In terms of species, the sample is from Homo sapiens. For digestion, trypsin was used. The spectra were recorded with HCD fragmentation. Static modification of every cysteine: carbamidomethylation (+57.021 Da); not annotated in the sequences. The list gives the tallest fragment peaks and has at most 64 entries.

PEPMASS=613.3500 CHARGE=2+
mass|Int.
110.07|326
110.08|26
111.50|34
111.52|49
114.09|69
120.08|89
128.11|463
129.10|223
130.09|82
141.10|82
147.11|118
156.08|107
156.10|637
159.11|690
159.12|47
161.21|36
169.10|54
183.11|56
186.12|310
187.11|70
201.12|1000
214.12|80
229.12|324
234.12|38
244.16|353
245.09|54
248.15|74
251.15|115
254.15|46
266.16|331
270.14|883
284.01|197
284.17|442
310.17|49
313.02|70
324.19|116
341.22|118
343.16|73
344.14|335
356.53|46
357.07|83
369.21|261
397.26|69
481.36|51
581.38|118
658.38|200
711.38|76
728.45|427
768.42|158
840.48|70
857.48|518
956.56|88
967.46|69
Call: (ac)-LNVEFALIHK 99%
Modifications: acetylation on the N-terminus; Chemical formula: C58H92N14O15; Calculated monoisotopic mass: 1224.6867 Da; Matched intensity: 68%; Cleavages seen: 8 of 9; Precursor neutral mass: 1224.685 Da
Identified fragments: 110.07 (immonium H) | 120.08 (immonium F) | 128.11 (a1+) | 129.10 (y1-H2O+) | 130.09 (y1-NH3+) | 147.11 (y1+) | 156.10 (b1+) | 186.12 (int. NV-CO) | 201.12 (int. VE-CO) | 214.12 (int. NV) | 229.12 (int. VE) | 251.15 (int. IH) | 266.16 (y2-H2O+) | 270.14 (b2+) | 284.17 (y2+) | 341.22 (a3+) | 343.16 (int. NVE) | 369.21 (b3+) | 397.26 (y3+) | 581.38 (y5+) | 728.45 (y6+) | 857.48 (y7+) | 956.56 (y8+)